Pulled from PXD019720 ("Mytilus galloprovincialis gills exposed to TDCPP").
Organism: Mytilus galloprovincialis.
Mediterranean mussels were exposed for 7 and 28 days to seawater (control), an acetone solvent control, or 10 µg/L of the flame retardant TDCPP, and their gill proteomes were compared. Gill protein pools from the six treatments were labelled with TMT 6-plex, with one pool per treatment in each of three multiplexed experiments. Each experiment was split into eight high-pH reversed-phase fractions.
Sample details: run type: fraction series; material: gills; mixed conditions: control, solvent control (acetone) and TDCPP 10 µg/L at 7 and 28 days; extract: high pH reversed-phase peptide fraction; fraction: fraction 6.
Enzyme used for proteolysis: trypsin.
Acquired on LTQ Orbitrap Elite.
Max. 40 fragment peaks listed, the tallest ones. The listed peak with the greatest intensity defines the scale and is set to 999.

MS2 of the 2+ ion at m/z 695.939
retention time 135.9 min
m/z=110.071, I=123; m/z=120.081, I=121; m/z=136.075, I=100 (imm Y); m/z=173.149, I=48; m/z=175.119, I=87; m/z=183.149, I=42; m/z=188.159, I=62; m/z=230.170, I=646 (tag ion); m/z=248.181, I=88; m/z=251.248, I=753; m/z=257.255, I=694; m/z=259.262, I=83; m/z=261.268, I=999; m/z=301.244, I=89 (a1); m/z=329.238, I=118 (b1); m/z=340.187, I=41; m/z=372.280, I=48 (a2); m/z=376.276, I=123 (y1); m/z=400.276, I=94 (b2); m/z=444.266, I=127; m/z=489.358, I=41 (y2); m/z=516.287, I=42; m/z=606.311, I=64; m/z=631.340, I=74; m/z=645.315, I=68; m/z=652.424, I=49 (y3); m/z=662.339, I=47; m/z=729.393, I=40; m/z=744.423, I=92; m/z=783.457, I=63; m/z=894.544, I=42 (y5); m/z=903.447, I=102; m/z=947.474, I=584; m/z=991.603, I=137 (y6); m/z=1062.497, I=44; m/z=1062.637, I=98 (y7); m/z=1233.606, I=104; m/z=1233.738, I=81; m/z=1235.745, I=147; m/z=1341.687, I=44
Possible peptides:
- (+229.16)-VAPELYLK(+229.16) (strong)
PTMs: a TMT 6/10/11-plex tag on the N-terminus and a TMT 6/10/11-plex tag on K8; Chemical formula: C61[13C]8H113N11[15N]2O16; Calculated mass: 1389.8637 Da; Matched intensity: 25%; Bond coverage: 6 of 7; Precursor neutral mass: 1389.863 Da
Likely also present: (+229.16)-VDPSTPWGFR (2+, m/z 695.87): 175.119 is y1 | 444.266 is b2 | 662.339 is y5 | 729.393 is b5 | 947.474 is y8 | 1062.497 is y9